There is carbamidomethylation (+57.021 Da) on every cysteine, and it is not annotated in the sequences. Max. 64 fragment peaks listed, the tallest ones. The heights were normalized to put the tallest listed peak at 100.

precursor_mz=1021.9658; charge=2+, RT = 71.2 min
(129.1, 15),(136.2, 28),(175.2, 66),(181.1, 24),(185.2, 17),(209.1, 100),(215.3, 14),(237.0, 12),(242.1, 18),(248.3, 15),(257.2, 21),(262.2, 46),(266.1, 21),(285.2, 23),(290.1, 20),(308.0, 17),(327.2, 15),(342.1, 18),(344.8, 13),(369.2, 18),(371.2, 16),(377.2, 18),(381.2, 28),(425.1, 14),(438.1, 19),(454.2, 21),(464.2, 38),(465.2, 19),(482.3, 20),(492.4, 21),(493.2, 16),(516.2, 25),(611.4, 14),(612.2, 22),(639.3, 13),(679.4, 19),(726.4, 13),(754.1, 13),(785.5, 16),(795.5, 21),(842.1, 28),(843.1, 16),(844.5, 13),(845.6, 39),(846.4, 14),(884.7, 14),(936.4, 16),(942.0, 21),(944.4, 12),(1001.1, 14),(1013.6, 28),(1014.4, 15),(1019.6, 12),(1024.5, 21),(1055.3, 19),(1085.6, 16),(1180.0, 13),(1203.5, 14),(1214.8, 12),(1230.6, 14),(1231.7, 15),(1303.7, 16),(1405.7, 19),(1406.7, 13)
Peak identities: [(175.2, "y1"), (290.1, "y2"), (516.2, "y4"), (679.4, "y5"), (1230.6, "y9"), (209.1, "b2"), (266.1, "b3"), (381.2, "b4"), (482.3, "b5"), (464.2, "b5-H2O"), (181.1, "a2"), (454.2, "a5"), (136.2, "imm(Y)")]
Best match: HAGDTPAYFQLYYPEDR
How sure: high, 99%
Theoretical neutral mass: 2041.9170 Da | Error: +0.0 ppm | Matched intensity: 32% | Bond coverage: 9 of 16 | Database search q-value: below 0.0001 | Protein: L-lactate 2-monooxygenase (MSMEI_3870, I7FNP4) | Residues: 142-158 | Species: Mycolicibacterium smegmatis | Observed mass: 2041.917 Da

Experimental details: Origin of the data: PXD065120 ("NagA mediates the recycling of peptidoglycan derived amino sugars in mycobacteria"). The sample derives from Mycolicibacterium smegmatis. Protease: trypsin. MS/MS acquired on Orbitrap Fusion. Expect fragment mass errors of up to 0.5 m/z.